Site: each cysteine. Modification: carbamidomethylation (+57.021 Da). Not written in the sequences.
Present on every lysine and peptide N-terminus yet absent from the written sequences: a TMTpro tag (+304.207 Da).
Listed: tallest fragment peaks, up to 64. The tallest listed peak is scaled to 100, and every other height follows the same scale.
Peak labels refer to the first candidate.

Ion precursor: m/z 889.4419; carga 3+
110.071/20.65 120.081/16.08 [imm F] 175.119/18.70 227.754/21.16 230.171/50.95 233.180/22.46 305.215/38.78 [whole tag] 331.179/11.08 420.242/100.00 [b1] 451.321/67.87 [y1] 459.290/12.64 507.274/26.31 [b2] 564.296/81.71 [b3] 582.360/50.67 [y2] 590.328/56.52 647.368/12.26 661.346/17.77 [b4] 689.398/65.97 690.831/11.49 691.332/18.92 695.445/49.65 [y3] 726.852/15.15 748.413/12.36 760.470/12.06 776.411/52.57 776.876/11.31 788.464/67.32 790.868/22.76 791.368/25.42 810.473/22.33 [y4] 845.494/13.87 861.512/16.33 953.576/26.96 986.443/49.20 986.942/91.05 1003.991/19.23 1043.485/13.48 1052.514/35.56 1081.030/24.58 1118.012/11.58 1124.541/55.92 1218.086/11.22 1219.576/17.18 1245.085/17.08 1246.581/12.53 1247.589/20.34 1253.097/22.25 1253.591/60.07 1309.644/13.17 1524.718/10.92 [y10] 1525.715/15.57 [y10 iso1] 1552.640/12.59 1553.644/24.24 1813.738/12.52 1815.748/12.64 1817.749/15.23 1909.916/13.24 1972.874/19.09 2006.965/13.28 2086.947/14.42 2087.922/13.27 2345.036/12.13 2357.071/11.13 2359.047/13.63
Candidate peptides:
#1 DSGPPPSTVSEAEFEDIMK, carrying a sodium ion in place of a proton (+21.982 Da) at an undetermined site, probability 90%
Protein's organism: Homo sapiens | Precursor neutral mass: 2665.304 Da

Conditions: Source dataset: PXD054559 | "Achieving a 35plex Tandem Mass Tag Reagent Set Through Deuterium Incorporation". Sample organism: Homo sapiens. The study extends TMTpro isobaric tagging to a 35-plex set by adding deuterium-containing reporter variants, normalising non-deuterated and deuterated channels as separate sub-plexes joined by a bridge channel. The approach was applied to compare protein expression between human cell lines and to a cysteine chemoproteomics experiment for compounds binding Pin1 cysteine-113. Recorded for this sample: material: cells. The peptides result from digestion with trypsin. Fragmentation was done with HCD.